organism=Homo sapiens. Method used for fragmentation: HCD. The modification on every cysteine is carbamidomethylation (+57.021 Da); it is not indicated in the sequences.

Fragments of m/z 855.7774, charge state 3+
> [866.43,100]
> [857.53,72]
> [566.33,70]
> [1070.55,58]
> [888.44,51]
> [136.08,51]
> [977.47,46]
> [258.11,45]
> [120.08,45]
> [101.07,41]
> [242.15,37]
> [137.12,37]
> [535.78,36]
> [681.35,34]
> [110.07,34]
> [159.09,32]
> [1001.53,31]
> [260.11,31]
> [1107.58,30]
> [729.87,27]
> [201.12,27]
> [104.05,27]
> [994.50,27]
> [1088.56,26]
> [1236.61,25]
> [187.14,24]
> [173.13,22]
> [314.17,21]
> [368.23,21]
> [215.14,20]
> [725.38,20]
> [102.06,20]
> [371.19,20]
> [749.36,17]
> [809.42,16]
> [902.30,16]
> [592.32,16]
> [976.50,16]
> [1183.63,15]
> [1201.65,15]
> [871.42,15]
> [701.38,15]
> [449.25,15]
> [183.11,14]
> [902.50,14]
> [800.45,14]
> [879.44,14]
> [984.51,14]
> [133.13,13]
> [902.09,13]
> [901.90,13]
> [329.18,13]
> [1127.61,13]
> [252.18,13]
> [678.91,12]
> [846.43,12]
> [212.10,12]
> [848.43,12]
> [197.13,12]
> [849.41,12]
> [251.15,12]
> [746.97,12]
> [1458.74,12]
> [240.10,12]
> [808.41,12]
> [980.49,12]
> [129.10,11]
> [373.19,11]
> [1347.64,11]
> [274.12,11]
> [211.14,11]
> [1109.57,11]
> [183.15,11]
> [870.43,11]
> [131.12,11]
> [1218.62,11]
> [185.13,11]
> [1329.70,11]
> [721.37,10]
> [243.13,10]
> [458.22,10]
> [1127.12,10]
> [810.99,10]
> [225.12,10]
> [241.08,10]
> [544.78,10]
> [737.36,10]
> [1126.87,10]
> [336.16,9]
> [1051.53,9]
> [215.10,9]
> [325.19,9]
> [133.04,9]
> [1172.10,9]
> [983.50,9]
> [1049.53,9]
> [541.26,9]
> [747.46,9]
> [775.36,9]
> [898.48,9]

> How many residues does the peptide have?
A total of 23 residues.

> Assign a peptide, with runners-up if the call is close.
LPLNTDAYLSLQELQGQDPTHLV, probability 0.99

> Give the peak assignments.
mz,ion
866.43,y8
566.33,y5
1070.55,b10-H2O
888.44,b8
136.08,imm Y
977.47,y9-NH3
258.11,internal QE
101.07,imm Q
242.15,internal LQ
681.35,y6
110.07,imm H
1001.53,b9
1107.58,y10
201.12,internal LS
994.50,y9
1088.56,b10
1236.61,y11
173.13,internal LS-CO
368.23,y3
215.14,internal EL-CO
725.38,b7
102.06,imm E
371.19,internal LQE
809.42,y7
1183.63,b11-H2O
1201.65,b11
871.42,b8-NH3
449.25,internal PTHL
183.11,internal LS-H2O
984.51,b9-NH3
329.18,internal LNT
848.43,y8-H2O
849.41,y8-NH3
251.15,internal HL
1458.74,b13
240.10,internal QE-H2O
1347.64,y12-NH3
211.14,b2
183.15,a2
870.43,b8-H2O
1218.62,y11-H2O
1329.70,b12
243.13,internal EL
458.22,internal SLQE
225.12,internal EL-H2O
336.16,internal PTH
325.19,internal PLN
541.26,internal PLNTD